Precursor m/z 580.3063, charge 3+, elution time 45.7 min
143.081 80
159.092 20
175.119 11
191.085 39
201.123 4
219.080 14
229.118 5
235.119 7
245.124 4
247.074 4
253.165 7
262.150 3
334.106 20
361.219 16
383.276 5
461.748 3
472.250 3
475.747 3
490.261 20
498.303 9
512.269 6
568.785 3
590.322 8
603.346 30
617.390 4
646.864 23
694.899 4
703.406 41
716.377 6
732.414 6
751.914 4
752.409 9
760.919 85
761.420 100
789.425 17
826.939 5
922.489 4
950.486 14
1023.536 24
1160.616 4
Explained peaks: y1 = 175.119 | y2 = 262.150 | y3 = 361.219 | y4 = 490.261 | y5 = 603.346 | y6 = 789.425 | y8 = 1023.536 | y8 2+ = 512.269 | y9 2+ = 590.322 | y10 2+ = 646.864 | y11 2+ = 703.406 | y12 2+ = 760.919 | b2 = 219.080 | b3 = 334.106 | b6 = 716.377 | b8 = 950.486 | b8 2+ = 475.747 | b9 2+ = 568.785 | y2-NH3 = 245.124 | y4-H2O = 472.250 | y11-NH3 2+ = 694.899 | y12-H2O 2+ = 751.914 | y12-NH3 2+ = 752.409 | a2 = 191.085 | a8 = 922.489 | int(DL-CO) = 201.123 | int(DL) = 229.118 | int(PH) = 235.119 | int(MD) = 247.074 | int(LLR) = 383.276 | int(DLLR) = 498.303 | imm W = 159.092 | y12 2+ iso1 = 761.420
Best candidate: SMDLLRPHWLEVSR, almost certain
PTMs: none
Calculated mass: 1737.8985 Da
Species: Homo sapiens
Measured neutral mass: 1737.897 Da
Residues whose order the peaks leave open: S1-M2, P7-H8

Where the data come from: In terms of species, the sample is from Homo sapiens. Ion dissociation was performed by HCD.